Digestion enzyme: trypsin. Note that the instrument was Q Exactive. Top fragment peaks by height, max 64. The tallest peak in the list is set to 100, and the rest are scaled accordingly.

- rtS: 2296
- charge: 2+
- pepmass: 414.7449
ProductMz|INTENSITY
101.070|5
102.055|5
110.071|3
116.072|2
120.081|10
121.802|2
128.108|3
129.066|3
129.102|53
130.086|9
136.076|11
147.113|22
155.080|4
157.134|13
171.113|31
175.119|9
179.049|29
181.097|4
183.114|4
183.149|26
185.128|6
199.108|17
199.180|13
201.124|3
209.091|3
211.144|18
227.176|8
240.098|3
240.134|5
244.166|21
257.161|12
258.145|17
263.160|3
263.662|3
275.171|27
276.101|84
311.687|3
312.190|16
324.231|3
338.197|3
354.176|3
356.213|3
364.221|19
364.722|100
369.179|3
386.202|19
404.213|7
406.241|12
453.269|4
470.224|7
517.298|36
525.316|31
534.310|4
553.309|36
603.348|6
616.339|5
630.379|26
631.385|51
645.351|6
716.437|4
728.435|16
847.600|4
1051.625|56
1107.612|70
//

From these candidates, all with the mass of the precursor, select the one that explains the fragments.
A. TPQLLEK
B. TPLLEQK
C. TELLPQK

The answer is B. Compare the matched b and y ions: 4 for A, 8 for B and 3 for C.

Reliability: 99%
Fragment annotation: 129.102 -> y1-18, 517.298 -> y4, 171.113 -> a2, 275.171 -> y2, 630.379 -> y5, 147.113 -> y1, 386.202 -> y3-18, 364.221 -> y6^2+, 199.108 -> b2, 258.145 -> y2-17, 312.190 -> b3, 257.161 -> y2-18, 130.086 -> y1-17, 404.213 -> y3, 102.055 -> imm. E, 101.070 -> imm. Q, 181.097 -> b2-18, 453.269 -> internal PLLE